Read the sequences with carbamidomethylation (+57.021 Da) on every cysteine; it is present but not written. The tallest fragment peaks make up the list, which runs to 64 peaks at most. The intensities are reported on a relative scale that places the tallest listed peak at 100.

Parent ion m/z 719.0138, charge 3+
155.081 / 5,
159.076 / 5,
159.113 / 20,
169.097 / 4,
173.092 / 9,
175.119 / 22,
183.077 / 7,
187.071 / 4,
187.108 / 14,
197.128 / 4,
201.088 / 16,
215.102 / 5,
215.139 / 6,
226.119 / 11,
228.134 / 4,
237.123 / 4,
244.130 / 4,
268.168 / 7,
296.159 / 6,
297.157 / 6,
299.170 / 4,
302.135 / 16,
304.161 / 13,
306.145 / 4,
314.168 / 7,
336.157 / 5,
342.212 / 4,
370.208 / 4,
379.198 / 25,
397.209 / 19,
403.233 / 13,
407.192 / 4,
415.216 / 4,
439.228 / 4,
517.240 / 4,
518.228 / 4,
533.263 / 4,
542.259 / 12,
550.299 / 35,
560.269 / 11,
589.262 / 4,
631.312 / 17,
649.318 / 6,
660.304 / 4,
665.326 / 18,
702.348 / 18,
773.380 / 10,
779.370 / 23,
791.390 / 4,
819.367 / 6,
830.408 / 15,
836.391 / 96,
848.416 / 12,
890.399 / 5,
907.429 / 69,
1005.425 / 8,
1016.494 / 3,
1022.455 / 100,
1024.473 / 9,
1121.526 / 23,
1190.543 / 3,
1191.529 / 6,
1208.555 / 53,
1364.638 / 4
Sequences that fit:
1) EALTYAAAGVSVDAGNDFVER | very high, 99%
Modifications: none
Mass error: -1.6 ppm
From protein: ATP-grasp domain-containing protein (BJF96_g4621, A0A2J8EQ78)
Residues: 441-461
Taxon: Verticillium dahliae
Annotation:
mz,ion
159.076,internal-DA-CO
159.113,internal-VS-CO
169.097,internal-VS-H2O
173.092,a2
175.119,y1
183.077,b2-H2O
187.071,internal-DA
187.108,internal-VS
197.128,internal-LT-H2O
201.088,b2
215.102,internal-VD
215.139,internal-LT
226.119,internal-GVS-H2O
228.134,internal-AGV
244.130,internal-GVS
296.159,b3-H2O
299.170,internal-AAGV
302.135,internal-SVD
304.161,y2
306.145,internal-YAA
314.168,b3
336.157,internal-TYA
397.209,b4-H2O
403.233,y3
407.192,internal-TYAA
415.216,b4
550.299,y4
560.269,b5-H2O
631.312,b6-H2O
649.318,b6
665.326,y5
702.348,b7-H2O
773.380,b8-H2O
779.370,y6
791.390,b8
819.367,y7-NH3
830.408,b9-H2O
836.391,y7
848.416,b9
890.399,y8-NH3
907.429,y8
1005.425,y9-NH3
1022.455,y9
1121.526,y10
1190.543,y11-H2O
1191.529,y11-NH3
1208.555,y11
1364.638,y13

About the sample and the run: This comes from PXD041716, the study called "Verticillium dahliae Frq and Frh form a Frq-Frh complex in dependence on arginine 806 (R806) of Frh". Source species: Verticillium dahliae JR2. Sample conditions: strain: JR2; material: mycelium; medium: simulated xylem medium; time: 2 days; extract: GFP pull-down eluate. Digestion of the proteins employed trypsin. The mass spectrometer was Q Exactive HF. The software merged each recognised isotope cluster into one peak at charge 1.